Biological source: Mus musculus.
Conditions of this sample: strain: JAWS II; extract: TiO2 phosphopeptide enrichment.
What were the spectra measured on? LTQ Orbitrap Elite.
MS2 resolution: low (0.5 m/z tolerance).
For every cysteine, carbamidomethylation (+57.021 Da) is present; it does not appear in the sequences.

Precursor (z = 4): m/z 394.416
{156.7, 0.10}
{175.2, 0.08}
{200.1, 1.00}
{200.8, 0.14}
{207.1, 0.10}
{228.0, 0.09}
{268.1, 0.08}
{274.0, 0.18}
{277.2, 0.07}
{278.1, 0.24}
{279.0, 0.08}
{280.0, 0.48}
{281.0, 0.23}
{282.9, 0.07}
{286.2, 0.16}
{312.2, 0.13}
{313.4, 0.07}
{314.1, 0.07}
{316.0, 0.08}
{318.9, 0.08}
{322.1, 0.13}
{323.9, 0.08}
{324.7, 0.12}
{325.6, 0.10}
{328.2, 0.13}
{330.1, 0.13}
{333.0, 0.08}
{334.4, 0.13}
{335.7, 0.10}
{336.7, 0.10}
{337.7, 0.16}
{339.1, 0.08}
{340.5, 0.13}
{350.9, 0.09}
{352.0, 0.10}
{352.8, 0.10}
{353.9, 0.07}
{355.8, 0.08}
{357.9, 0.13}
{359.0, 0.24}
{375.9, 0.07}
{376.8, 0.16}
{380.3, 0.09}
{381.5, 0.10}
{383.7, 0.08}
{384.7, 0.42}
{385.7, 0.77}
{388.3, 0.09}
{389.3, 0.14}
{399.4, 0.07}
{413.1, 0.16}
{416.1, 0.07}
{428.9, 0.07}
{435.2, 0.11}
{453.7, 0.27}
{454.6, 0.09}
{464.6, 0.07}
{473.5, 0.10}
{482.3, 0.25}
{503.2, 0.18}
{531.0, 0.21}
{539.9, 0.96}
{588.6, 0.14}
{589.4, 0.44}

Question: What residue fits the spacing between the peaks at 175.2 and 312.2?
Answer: The match is histidine (H): gap 137.0, residue mass 137.1.

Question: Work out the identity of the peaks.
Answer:
175.2,y1
200.1,y3++
312.2,y2
350.9,y6++
399.4,y3
482.3,b8-H3PO4++
539.9,b9-H3PO4++

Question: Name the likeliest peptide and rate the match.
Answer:
1. RRHES[Phospho]EEGDSHR - 99%

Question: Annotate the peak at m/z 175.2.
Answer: m/z 175.2, ion y1, the last residue (R), charge 1+.

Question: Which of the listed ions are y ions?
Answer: y1, y2, y3 and y6.